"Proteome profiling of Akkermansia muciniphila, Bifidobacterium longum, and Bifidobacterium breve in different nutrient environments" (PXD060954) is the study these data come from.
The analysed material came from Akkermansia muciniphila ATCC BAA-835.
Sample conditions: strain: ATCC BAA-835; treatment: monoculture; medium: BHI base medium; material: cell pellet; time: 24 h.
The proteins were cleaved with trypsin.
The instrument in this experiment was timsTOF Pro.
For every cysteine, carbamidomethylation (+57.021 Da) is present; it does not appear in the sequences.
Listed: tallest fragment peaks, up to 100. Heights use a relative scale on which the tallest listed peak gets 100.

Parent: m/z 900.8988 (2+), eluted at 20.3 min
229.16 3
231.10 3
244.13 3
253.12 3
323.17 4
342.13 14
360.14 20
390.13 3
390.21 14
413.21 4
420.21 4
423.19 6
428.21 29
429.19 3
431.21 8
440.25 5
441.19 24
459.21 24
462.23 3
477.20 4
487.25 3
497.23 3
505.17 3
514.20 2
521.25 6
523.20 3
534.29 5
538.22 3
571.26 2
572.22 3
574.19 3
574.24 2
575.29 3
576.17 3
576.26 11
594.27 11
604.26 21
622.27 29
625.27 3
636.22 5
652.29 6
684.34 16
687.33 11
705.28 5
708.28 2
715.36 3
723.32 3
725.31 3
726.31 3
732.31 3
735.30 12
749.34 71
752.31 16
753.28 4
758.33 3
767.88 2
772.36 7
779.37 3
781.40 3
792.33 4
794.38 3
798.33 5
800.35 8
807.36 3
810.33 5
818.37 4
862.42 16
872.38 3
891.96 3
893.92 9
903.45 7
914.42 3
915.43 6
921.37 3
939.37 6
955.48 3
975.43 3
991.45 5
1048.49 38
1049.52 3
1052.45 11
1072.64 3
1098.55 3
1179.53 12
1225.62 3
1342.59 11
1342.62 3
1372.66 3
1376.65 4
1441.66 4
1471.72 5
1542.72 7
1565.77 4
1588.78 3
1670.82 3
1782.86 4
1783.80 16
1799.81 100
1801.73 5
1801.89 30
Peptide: EETVYMGELPMMTNR, 99%
Elemental formula: C75H121N19O26S3; Share of listed intensity explained: 45%; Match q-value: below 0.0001; Measured neutral mass: 1799.783 Da; Residues whose order the peaks leave open: T13-R15
Fragment annotation: 231.10 a2, 342.13 b3-H2O, 360.14 b3, 390.21 y3, 431.21 a4, 441.19 b4-H2O, 459.21 b4, 521.25 y4, 594.27 a5, 604.26 b5-H2O, 622.27 b5, 652.29 y5, 732.31 y6-NH3, 735.30 b6-H2O, 749.34 y6, 792.33 b7-H2O, 810.33 b7, 862.42 y7, 921.37 b8-H2O, 939.37 b8, 1048.49 y9, 1052.45 b9, 1179.53 y10, 1342.59 y11, 1441.66 y12, 1542.72 y13